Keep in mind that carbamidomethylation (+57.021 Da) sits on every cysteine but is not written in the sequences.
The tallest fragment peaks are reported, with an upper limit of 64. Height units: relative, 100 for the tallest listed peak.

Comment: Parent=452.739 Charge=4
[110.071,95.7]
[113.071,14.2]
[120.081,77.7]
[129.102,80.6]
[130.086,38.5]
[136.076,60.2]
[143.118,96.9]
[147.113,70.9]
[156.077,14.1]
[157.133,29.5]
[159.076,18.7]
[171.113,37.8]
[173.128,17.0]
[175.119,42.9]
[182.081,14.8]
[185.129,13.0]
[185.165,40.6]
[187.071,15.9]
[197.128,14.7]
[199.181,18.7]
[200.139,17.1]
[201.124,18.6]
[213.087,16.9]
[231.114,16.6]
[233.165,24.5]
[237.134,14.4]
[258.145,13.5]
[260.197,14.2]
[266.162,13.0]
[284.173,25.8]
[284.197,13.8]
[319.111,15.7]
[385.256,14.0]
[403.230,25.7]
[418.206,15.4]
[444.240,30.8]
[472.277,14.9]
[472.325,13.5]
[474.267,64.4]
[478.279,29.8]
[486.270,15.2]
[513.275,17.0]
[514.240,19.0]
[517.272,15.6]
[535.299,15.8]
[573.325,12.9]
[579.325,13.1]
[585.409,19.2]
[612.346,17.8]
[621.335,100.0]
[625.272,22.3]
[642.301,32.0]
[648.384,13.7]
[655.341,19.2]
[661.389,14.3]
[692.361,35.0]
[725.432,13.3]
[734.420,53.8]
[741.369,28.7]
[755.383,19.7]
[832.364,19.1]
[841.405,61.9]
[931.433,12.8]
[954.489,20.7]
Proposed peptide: VQAHYAAILGEEELHK, probable
Mods: none
Chemical formula: C81H126N22O25
Calculated mass: 1806.9264 Da
Share of listed intensity explained: 31%
Cleavages seen: 7 of 15
Peak assignments:
ion	m/z
y1	147.11
y2	284.17
y5	655.34
y7	841.41
y8	954.49
y13(2+)	755.38
b7	741.37
y1-H2O	129.10
y1-NH3	130.09
y2-H2O	266.16
a2	200.14
internal ILG	284.20
immonium H	110.07
immonium Y	136.08

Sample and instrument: Digestion of the proteins employed trypsin. Fragmentation: HCD; instrument: Orbitrap Exploris 480.